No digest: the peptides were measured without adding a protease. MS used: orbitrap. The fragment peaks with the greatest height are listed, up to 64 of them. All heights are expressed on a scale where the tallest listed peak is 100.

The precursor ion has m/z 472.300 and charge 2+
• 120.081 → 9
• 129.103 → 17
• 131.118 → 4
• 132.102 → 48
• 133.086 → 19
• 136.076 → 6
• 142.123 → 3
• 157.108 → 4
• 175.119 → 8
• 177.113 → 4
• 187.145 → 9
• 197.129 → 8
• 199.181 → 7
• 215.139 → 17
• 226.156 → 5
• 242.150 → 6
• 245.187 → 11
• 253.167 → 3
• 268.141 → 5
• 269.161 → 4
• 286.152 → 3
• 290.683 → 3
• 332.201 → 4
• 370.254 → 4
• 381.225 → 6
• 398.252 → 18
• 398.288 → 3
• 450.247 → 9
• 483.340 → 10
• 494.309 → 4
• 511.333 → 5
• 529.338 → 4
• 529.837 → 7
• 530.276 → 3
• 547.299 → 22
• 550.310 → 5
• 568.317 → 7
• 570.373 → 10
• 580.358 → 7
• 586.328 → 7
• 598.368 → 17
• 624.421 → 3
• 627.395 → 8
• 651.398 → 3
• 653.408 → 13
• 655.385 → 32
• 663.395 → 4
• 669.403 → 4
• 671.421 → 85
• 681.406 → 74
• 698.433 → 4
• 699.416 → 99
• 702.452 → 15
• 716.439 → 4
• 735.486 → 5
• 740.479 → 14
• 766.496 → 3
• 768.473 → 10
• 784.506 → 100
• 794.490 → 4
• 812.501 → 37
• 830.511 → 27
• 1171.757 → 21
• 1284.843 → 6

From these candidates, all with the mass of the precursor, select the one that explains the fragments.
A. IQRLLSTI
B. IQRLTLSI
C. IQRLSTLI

C (IQRLSTLI). b and y ions matched to peaks: 8 for A, 7 for B and 10 for C.

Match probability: 99%
Annotated peaks:
| m/z | ion |
|---|---|
| 132.102 | y1 |
| 187.145 | internal TL-CO |
| 197.129 | internal TL-H2O |
| 215.139 | internal TL |
| 242.150 | b2 |
| 245.187 | y2 |
| 290.683 | b5-H2O 2+ |
| 370.254 | a3 |
| 381.225 | b3-NH3 |
| 398.252 | b3 |
| 483.340 | a4 |
| 494.309 | b4-NH3 |
| 511.333 | b4 |
| 570.373 | a5 |
| 580.358 | b5-H2O |
| 598.368 | b5 |
| 671.421 | a6 |
| 681.406 | b6-H2O |
| 699.416 | b6 |
| 702.452 | y6 |
| 784.506 | a7 |
| 794.490 | b7-H2O |
| 812.501 | b7 |
| 830.511 | y7 |